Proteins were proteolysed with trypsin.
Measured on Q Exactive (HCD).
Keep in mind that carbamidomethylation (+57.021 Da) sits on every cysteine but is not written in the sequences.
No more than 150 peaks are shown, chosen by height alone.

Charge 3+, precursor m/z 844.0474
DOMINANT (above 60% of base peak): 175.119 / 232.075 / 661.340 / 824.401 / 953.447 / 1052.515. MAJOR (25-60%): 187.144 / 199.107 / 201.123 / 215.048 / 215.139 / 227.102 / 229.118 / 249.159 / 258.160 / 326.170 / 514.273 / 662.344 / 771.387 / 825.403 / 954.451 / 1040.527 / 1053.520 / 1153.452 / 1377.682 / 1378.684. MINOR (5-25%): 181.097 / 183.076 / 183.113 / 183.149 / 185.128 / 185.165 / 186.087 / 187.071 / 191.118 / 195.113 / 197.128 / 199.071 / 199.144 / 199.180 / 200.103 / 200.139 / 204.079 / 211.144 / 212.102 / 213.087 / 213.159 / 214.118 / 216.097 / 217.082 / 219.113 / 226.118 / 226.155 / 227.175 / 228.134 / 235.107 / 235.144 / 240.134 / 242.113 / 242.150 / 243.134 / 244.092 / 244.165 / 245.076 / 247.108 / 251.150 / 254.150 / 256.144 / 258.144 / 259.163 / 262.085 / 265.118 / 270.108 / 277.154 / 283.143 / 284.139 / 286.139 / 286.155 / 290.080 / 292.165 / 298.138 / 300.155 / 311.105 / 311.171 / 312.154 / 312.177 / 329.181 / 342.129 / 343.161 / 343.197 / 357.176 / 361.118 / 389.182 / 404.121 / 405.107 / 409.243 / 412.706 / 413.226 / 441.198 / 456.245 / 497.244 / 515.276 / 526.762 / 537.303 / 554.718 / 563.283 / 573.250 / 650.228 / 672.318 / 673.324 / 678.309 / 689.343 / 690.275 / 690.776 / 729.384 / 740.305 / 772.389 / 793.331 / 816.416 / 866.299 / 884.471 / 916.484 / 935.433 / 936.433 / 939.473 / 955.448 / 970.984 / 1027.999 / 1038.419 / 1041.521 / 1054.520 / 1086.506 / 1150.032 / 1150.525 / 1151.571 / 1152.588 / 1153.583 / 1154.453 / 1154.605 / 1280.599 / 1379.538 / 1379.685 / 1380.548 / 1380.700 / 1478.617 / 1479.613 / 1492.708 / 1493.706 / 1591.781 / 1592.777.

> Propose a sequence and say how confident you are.
ACEDN[+0.9840]GYKVDPEVVEYFTTHR (85%)

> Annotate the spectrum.
175.119 [y1], 204.079 [a2], 232.075 [b2], 312.154 [internal VDP], 312.177 [y2], 326.170 [internal PEV], 342.129 [internal DPE], 343.197 [internal KVD], 361.118 [b3], 405.107 [internal CED], 412.706 [y6++], 413.226 [y3], 441.198 [internal VDPE], 497.244 [y4-NH3], 514.273 [y4], 515.276 [y4 iso1], 526.762 [y8++], 661.340 [y5], 662.344 [y5 iso1], 689.343 [y11++], 690.275 [b12++], 690.776 [b12++ iso1], 824.401 [y6], 825.403 [y6 iso1], 935.433 [y7-H2O], 936.433 [y7-H2O iso1], 953.447 [y7], 954.451 [y7 iso1], 955.448 [y7 iso2], 1027.999 [y17++], 1038.419 [b9], 1052.515 [y8], 1053.520 [y8 iso1], 1054.520 [y8 iso2], 1150.032 [y19++], 1150.525 [y19++ iso1], 1151.571 [y9], 1153.452 [b10], 1154.453 [b10 iso1], 1377.682 [y11], 1378.684 [y11 iso1], 1379.538 [b12], 1379.685 [y11 iso2], 1380.548 [b12 iso1], 1380.700 [y11 iso3], 1478.617 [b13], 1479.613 [b13 iso1], 1492.708 [y12], 1493.706 [y12 iso1], 1591.781 [y13], 1592.777 [y13 iso1]